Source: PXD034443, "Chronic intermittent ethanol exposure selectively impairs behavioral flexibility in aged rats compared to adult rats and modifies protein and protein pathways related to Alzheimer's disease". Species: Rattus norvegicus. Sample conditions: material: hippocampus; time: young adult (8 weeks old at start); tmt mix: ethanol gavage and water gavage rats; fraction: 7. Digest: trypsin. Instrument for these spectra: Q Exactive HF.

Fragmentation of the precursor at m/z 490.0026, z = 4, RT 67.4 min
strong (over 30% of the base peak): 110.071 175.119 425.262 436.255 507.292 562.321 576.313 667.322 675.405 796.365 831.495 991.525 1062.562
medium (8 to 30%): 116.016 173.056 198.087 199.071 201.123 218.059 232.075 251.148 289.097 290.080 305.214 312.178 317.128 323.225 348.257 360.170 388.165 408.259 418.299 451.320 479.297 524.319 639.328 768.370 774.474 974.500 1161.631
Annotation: 175.119 [y1], 312.178 [y2], 425.262 [y3], 562.321 [y4], 675.405 [y5], 774.474 [y6], 831.495 [y7], 991.525 [y8], 1062.562 [y9], 1161.631 [y10], 436.255 [b1], 507.292 [b2], 667.322 [b3], 796.365 [b4], 974.500 [y8-NH3], 408.259 [a1], 479.297 [a2], 639.328 [a3], 768.370 [a4], 218.059 [int(C[Carbamidomethyl]G)], 232.075 [int(AC[Carbamidomethyl])], 251.148 [int(LH)], 289.097 [int(AC[Carbamidomethyl]G)], 290.080 [int(C[Carbamidomethyl]E)], 317.128 [int(C[Carbamidomethyl]GV)], 388.165 [int(VAC[Carbamidomethyl]G)], 110.071 [immonium H], 305.214 [intact tag]
Ranked matches: {"[TMTpro]-MAC[Carbamidomethyl]EVAC[Carbamidomethyl]GVLHLHR": "99%"}
Chemical formula: C76[13C]7H138N24[15N]2O22S3 | Monoisotopic mass: 1955.9817 Da | Precursor mass error: -0.2 ppm | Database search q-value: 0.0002 | Measured neutral mass: 1955.981 Da | Order not fixed by the main ion series: none